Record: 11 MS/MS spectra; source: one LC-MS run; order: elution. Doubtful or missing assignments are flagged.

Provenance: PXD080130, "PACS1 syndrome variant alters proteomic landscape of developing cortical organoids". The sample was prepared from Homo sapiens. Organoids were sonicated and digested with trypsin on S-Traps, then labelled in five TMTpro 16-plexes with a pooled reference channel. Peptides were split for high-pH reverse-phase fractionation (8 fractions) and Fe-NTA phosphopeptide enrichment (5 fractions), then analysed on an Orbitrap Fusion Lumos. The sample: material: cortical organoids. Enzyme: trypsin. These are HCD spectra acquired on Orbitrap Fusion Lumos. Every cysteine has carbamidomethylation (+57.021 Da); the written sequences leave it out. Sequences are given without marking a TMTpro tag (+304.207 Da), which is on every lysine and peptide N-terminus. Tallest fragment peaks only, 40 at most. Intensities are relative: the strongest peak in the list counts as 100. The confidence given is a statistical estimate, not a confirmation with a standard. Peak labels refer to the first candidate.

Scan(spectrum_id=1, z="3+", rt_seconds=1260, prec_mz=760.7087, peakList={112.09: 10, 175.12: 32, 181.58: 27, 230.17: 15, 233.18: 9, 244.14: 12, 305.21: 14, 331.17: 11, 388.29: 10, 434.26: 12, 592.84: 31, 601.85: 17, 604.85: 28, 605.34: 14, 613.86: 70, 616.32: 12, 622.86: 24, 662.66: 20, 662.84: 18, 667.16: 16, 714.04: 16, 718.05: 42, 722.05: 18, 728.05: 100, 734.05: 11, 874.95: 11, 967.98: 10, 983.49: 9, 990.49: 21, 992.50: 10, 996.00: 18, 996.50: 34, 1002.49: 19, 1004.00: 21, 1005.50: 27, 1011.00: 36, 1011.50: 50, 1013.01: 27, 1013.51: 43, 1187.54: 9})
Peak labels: prec-H3PO4^3+ = 728.05, y1 = 175.12, cleaved tag = 305.21, y2-H3PO4 = 244.14, b1 = 434.26, y5-H3PO4 = 616.32, y12-H3PO4^2+ = 874.95, y3-H3PO4 = 331.17, imm. R-NH3 = 112.09, y10-H3PO4 = 1187.54
Candidate sequences:
- EKEQNEAEERSS[+79.9663]R, probability 55%
- EKEQNEAEERS[+79.9663]SR, probability 40%
Localization is not certain.
Protein match: Zinc finger protein 638 (ZNF638, Q14966) | Protein positions: 1966-1978 | Observed mass: 2279.104 Da

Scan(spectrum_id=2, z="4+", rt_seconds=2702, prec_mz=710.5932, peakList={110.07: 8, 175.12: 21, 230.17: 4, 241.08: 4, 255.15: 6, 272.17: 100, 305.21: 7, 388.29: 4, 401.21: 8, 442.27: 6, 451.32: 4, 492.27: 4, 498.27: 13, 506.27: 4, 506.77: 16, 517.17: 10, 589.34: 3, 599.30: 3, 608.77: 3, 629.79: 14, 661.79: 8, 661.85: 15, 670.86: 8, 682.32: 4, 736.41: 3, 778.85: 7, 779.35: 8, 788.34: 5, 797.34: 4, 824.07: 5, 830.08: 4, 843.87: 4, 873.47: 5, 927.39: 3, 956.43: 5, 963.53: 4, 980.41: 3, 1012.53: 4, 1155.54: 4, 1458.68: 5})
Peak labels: y2 = 272.17, y1 = 175.12, b7-H3PO4^2+ = 506.77, b10-H3PO4^2+ = 661.85, PSGCD internal = 517.17, cleaved tag = 305.21, y2-NH3 = 255.15, y7 = 788.34, y9 = 956.43, b7-H3PO4 = 1012.53
Candidate sequences:
- ACRPPGS[+79.9663]PGRAPPPTPAPSGCDPR, probability 80%
- ACRPPGSPGRAPPPT[+79.9663]PAPSGCDPR, probability 10%
Localization is not certain.
Protein match: Protein phosphatase 1 regulatory subunit 3D (PPP1R3D, O95685) | Protein positions: 40-63 | Observed mass: 2838.344 Da

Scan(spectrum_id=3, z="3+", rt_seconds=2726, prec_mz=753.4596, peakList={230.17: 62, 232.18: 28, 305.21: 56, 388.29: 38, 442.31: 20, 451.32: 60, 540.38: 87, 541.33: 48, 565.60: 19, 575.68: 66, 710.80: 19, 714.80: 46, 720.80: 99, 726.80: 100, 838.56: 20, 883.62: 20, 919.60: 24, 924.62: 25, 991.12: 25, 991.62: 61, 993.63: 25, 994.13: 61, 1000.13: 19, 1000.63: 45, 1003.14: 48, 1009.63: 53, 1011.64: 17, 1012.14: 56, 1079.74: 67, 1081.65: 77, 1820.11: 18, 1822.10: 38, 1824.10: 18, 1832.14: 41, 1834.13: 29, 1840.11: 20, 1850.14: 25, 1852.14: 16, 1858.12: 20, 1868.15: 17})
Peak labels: prec-H3PO4^3+ = 720.80, y4^2+ = 540.38, b5-H3PO4 = 1081.65, y4 = 1079.74, y1 = 451.32, cleaved tag = 305.21, b5-H3PO4^2+ = 541.33, y2 = 883.62, b2 = 838.56, y2^2+ = 442.31
Candidate sequences:
- TKSSS[+79.9663]PVKK, probability 90%
Modifications: phosphorylation on S5 | Chemical formula: C73[13C]28H177N16[15N]8O29P | Error: +0.7 ppm | Protein match: Microtubule-associated protein 1B (MAP1B, P46821) | Protein positions: 2252-2260 | Observed mass: 2257.357 Da

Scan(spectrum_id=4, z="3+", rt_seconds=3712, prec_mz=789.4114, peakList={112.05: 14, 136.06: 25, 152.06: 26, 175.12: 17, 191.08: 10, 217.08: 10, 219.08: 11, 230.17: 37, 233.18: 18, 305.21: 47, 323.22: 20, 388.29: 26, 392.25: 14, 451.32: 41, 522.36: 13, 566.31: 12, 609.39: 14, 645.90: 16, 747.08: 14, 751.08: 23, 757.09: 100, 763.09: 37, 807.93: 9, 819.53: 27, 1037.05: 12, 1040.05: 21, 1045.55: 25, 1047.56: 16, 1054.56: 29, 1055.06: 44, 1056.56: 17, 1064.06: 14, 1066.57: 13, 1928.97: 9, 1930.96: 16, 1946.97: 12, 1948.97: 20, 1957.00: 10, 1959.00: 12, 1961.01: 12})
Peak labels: cleaved tag = 305.21, y1 = 451.32, y5 = 819.53, b1 = 392.25, y3 = 609.39, y2 = 522.36, b3 = 566.31
Candidate sequences:
- SSSS[+79.9663]SQESLNRPLSAK, probability 50%
- SSSSS[+79.9663]QESLNRPLSAK, probability 30%
- SSSSSQES[+79.9663]LNRPLSAK, probability 5%
Localization is not certain.
Protein match: CLIP-associating protein 1 (CLASP1, Q7Z460) | Protein positions: 555-570 | Observed mass: 2365.212 Da

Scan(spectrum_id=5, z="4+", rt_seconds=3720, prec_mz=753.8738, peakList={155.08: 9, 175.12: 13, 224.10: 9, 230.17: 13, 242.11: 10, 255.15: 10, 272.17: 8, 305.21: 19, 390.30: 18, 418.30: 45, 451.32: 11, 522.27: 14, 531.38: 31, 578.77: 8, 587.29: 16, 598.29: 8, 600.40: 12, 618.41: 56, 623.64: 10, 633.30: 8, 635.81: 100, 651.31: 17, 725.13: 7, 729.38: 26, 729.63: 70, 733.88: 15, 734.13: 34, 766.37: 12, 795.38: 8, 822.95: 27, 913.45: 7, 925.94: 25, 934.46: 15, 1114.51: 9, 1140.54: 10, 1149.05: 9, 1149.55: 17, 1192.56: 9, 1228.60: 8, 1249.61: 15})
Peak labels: y11^2+ = 635.81, prec-H3PO4^4+ 13C = 729.63, b3 = 618.41, b1 = 418.30, b2 = 531.38, b14-H3PO4^2+ = 822.95, prec-H3PO4^4+ = 729.38, cleaved tag = 305.21, a1 = 390.30, y22-H3PO4^2+ 13C = 1149.55, y5 = 651.31, y10^2+ = 587.29, y17-H3PO4^2+ = 934.46, y4 = 522.27, y1 = 175.12, b3-H2O = 600.40, SPG internal = 242.11, y2-NH3 = 255.15, SPG-H2O internal = 224.10, y23-H3PO4^2+ = 1192.56, PG internal = 155.08, y22-H3PO4^2+ = 1149.05, y10-NH3^2+ = 578.77, y5-H2O = 633.30, y2 = 272.17
Candidate sequences:
- IISPGSSTPSSTRS[+79.9663]PPPGRDESYPR, probability 80%
Observed mass: 3011.466 Da

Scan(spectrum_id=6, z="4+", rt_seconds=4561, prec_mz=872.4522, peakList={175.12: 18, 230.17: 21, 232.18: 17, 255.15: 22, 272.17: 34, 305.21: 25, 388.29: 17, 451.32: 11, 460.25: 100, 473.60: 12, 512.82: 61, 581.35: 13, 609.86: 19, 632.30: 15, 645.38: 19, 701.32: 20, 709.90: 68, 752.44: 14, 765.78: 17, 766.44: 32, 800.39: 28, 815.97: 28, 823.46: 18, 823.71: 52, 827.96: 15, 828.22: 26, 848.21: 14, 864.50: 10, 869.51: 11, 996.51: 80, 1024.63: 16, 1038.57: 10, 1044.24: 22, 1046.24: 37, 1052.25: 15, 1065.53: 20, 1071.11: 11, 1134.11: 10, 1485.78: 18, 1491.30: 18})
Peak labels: y4 = 460.25, y10-H3PO4 = 996.51, b8^2+ = 709.90, b4^2+ = 512.82, y2 = 272.17, b9^2+ = 766.44, b10^2+ = 815.97, y8-H3PO4 = 800.39, cleaved tag = 305.21, y2-NH3 = 255.15, y7-H3PO4 = 701.32, b7^2+ = 645.38, b6^2+ = 609.86, y1 = 175.12, b4 = 1024.63, y6 = 632.30, b5^2+ = 581.35, b8^3+ = 473.60
Candidate sequences:
- AKTDHGAEIVYKS[+79.9663]PVVS[+79.9663]GDTSPR, probability 90%
- AKTDHGAEIVY[+79.9663]KSPVVS[+79.9663]GDTSPR, probability 5%
Localization is not certain.
Modifications: phosphorylation on S13 and phosphorylation on S17 | Chemical formula: C128[13C]21H245N33[15N]6O51P2 | Error: +0.5 ppm | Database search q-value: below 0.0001 | Protein match: Microtubule-associated protein tau (MAPT, P10636) | Protein positions: 701-723 | Observed mass: 3485.780 Da

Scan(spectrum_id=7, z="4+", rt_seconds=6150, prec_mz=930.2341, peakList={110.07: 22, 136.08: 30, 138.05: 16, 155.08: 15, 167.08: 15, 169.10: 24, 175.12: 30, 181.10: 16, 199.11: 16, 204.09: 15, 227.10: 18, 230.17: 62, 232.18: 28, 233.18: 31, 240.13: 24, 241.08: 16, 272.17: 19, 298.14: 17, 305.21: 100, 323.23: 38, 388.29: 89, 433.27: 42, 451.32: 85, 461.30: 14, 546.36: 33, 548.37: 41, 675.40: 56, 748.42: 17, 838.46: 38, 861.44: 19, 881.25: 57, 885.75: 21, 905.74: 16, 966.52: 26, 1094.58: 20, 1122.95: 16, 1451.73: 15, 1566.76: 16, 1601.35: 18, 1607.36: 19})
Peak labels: cleaved tag = 305.21, y1 = 451.32, b3 = 675.40, b1 = 433.27, b4 = 838.46, b2 = 546.36, imm. Y = 136.08, b5 = 966.52, b6 = 1094.58, b10 = 1566.76, prec-H3PO4^4+ = 905.74, b9 = 1451.73
Candidate sequences:
- QLEYQQLEDDKLSQKSS[+79.9663]SS[+79.9663]K, probability 15%
- QLEYQQLEDDKLSQKS[+79.9663]SSS[+79.9663]K, probability 15%
- QLEYQQLEDDKLS[+79.9663]QKSSSS[+79.9663]K, probability 15%
- QLEYQQLEDDKLSQKSSS[+79.9663]S[+79.9663]K, probability 10%
Localization is not certain.
Observed mass: 3716.907 Da

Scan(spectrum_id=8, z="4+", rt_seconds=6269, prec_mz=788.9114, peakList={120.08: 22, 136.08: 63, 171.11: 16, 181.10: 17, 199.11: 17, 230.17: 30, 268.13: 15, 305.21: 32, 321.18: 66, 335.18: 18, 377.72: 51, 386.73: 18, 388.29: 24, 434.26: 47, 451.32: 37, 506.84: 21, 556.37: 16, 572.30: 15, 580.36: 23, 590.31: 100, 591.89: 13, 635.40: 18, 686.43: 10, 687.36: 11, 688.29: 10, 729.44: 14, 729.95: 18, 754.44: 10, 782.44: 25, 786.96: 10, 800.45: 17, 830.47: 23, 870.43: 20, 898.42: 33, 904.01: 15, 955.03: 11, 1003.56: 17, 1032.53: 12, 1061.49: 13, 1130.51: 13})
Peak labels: b3-H3PO4 = 590.31, imm. Y = 136.08, b1 = 434.26, y1 = 451.32, b5 = 898.42, cleaved tag = 305.21, y10^2+ = 830.47, y2 = 580.36, imm. F = 120.08, y3^2+ = 506.84, a5 = 870.43, y8^2+ 13C = 729.95, y6^2+ = 635.40, b5-H3PO4 = 800.45, PT internal = 199.11, PT-H2O internal = 181.10, y4^2+ = 556.37, AV internal = 171.11, y11^2+ = 904.01, y8^2+ = 729.44, b7-H2O = 1130.51, y5^2+ = 591.89, b6 = 1061.49, b4-H3PO4 = 687.36, y9^2+ = 786.96, b3 = 688.29
Candidate sequences:
- ESS[+79.9663]PLYSPTFSDSTSAVKEK, probability 80%
- ES[+79.9663]SPLYSPTFSDSTSAVKEK, probability 20%
Localization is not certain.
Protein match: Microtubule-associated protein 1B (MAP1B, P46821) | Protein positions: 1791-1810 | Observed mass: 3151.616 Da

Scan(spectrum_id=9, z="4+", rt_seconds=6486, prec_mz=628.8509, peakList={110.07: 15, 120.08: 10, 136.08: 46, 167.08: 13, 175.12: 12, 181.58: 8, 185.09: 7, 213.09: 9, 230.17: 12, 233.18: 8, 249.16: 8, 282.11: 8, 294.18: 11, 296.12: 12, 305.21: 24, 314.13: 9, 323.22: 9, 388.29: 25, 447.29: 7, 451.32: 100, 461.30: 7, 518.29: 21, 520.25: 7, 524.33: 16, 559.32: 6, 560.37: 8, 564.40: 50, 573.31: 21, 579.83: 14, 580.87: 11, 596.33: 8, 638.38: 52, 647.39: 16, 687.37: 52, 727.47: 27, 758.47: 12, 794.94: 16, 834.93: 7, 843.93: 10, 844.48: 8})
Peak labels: y1 = 451.32, b7-H3PO4^2+ = 638.38, b7^2+ = 687.37, y2 = 564.40, imm. Y = 136.08, y3 = 727.47, cleaved tag = 305.21, b3-H3PO4 = 518.29, b5^2+ = 573.31, b10-H3PO4^2+ = 794.94, b5-H3PO4^2+ = 524.33, PS-H2O internal = 167.08, PKLD internal = 758.47, PSE-H2O internal = 296.12, b6-H3PO4^2+ = 580.87, b10^2+ = 843.93, DP internal = 213.09, PSE internal = 314.13, b11-H3PO4^2+ = 844.48, b10-H2O^2+ = 834.93, PS internal = 185.09
Candidate sequences:
- SGS[+79.9663]PKLDPSEVYLK, probability 75%
- S[+79.9663]GSPKLDPSEVYLK, probability 25%
Localization is not certain.
Protein match: Membrane-associated guanylate kinase, WW and PDZ domain-containing protein 3 (MAGI3, Q5TCQ9) | Protein positions: 697-710 | Observed mass: 2511.374 Da

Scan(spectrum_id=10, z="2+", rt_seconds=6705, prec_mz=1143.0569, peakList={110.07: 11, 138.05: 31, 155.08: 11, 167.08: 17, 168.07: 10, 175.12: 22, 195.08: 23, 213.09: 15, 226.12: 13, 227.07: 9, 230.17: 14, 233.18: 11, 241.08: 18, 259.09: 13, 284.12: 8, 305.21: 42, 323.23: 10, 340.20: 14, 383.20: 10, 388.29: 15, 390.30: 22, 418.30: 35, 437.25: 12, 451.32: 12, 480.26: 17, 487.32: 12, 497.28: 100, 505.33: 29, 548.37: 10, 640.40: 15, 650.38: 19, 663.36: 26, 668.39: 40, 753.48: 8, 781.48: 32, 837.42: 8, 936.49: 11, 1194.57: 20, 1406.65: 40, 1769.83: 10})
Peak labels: y4 = 497.28, cleaved tag = 305.21, y13-H3PO4 = 1406.65, b3 = 668.39, b1 = 418.30, b4 = 781.48, b2 = 505.33, y6-H3PO4 = 663.36, y1 = 175.12, a1 = 390.30, y11-H3PO4 = 1194.57, b3-H2O = 650.38, EE-H2O internal = 241.08, y4-NH3 = 480.26, a3 = 640.40, PD internal = 213.09, PQ internal = 226.12, EE internal = 259.09, b2-H2O = 487.32, y9-H3PO4 = 936.49, y3-NH3 = 383.20, y16-H3PO4 = 1769.83, a4 = 753.48, y8-H3PO4 = 837.42
Candidate sequences:
- ISYIPDEEVSSPS[+79.9663]PPQR, probability 95%
Modifications: phosphorylation on S13 | Chemical formula: C91[13C]7H155N22[15N]2O36P | Error: +1.9 ppm | Protein match: Insulin-like growth factor 2 mRNA-binding protein 2 (IGF2BP2, Q9Y6M1) | Protein positions: 152-168 | Observed mass: 2284.099 Da

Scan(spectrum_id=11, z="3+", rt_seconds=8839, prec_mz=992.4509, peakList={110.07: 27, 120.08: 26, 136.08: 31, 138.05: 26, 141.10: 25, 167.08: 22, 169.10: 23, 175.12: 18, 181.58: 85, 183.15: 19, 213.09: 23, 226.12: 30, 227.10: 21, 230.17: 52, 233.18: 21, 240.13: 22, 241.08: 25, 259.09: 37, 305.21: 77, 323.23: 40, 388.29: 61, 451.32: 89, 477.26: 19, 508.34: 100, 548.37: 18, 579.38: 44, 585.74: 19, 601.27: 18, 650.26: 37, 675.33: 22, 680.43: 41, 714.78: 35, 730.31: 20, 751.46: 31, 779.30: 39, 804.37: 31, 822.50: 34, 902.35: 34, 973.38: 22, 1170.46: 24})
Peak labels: y2 = 508.34, y1 = 451.32, cleaved tag = 305.21, y3 = 579.38, y4 = 680.43, y6 = 822.50, b5 = 902.35, b5-H3PO4 = 804.37, y5 = 751.46, b9-H3PO4 = 1170.46, b4-H3PO4 = 675.33, b6 = 973.38, b2 = 477.26
Candidate sequences:
- GDS[+79.9663]EEAS[+79.9663]GAEEEVGTVAAAATAGK, probability 90%
Modifications: phosphorylation on S3 and phosphorylation on S7 | Chemical formula: C104[13C]14H195N27[15N]4O53P2 | Error: -1.1 ppm | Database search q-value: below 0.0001 | Protein match: Sal-like protein 2 (SALL2, Q9Y467) | Protein positions: 800-823 | Observed mass: 2974.331 Da